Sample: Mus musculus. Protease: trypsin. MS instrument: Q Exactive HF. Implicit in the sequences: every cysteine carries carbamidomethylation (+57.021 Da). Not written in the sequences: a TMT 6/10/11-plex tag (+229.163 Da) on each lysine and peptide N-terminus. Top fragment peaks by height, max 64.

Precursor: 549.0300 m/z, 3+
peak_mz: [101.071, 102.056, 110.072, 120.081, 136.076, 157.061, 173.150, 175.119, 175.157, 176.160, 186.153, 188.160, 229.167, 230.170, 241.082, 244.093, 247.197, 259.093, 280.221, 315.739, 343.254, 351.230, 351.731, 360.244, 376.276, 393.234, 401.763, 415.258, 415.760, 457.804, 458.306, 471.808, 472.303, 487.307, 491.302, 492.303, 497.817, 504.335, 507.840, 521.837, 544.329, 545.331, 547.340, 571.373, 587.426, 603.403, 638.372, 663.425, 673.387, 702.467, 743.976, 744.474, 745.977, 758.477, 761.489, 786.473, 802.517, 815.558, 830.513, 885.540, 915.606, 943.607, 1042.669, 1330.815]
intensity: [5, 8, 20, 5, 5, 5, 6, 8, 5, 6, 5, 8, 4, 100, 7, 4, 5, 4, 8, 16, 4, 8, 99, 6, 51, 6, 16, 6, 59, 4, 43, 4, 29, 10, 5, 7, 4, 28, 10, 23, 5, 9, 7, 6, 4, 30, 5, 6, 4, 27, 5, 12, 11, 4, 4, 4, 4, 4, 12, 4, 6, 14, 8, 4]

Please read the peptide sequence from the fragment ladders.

From precursor m/z 549.0300 and charge 3+, the neutral mass comes to 1644.068 Da.

y-ion ladder, read starting at the C-terminus, from H2O plus a proton (19.018):
y1 376.276: +357.258 = K(+229.16)
y2 504.335: +128.059 = Q
y3 603.403: +99.068 = V
y5 815.558: +212.155 = a gap that fits L/I + V (order open)
From the final y ion to the whole peptide (MH+): 829.52 = unidentified residues

Series: b; read from: N-terminus; start: a proton (1.007):
b1 587.426: +586.419 = K(+229.16) with the terminal +229.16
b3 830.513: +243.087 = a gap that fits D + Q, or E + N, or G + W (order open)
b4 943.607: +113.094 = L/I
b5 1042.669: +99.062 = V
From the final b ion to the whole peptide (MH+ minus water): 584.40 = unidentified residues

These steps get as far as K[gap 243.087]LVVQK, leaving the gaps open. Mass does not tell L from I, so L stands for either.

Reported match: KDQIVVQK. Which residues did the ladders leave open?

DQ accounts for the 243.087 gap (calc. 243.086).
Its calculated mass is 1644.054 Da, and the precursor gives 1644.068.

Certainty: 99%
Annotated peaks:
| m/z | ion |
|---|---|
| 101.07 | immonium Q |
| 230.17 | cleaved tag |
| 244.09 | internal DQ |
| 351.73 | b2^2 |
| 376.28 | y1 |
| 415.76 | b3^2 |
| 472.30 | b4^2 |
| 487.31 | y2-NH3 |
| 504.34 | y2 |
| 521.84 | b5^2 |
| 571.37 | b6^2 |
| 587.43 | b1 |
| 603.40 | y3 |
| 802.52 | a3 |
| 815.56 | y5 |
| 830.51 | b3 |
| 915.61 | a4 |
| 943.61 | b4 |
| 1042.67 | b5 |